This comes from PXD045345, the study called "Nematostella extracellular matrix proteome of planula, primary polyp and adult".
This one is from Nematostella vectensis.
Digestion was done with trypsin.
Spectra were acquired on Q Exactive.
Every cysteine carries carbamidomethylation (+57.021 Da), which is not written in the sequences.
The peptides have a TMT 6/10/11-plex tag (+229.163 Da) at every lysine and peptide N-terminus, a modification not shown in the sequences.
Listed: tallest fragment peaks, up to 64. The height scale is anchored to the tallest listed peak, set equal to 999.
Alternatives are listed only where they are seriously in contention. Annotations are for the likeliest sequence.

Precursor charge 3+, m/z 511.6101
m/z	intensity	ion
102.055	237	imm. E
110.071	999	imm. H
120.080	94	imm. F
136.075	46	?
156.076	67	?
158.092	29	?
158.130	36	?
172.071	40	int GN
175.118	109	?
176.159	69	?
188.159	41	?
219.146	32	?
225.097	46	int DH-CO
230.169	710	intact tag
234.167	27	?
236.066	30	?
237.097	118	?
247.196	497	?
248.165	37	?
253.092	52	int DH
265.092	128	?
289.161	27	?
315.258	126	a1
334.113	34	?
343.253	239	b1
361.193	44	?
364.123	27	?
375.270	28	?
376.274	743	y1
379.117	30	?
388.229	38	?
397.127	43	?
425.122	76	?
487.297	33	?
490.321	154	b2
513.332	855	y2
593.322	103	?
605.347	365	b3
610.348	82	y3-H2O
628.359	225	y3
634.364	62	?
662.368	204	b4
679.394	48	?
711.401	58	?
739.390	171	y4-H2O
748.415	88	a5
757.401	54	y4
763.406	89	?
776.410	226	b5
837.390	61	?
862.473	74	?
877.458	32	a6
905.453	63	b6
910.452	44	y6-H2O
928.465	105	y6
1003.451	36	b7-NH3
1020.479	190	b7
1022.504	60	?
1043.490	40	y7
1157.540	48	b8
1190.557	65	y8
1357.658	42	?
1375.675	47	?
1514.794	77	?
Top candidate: IFDGNEDHK
Probability correct: 99%
PTMs: only the fixed ones; Mass error: +3.1 ppm; Explained intensity: 73%; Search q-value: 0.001; Protein's organism: Nematostella vectensis; Observed mass: 1531.808 Da; Termini: one end was not made by the enzyme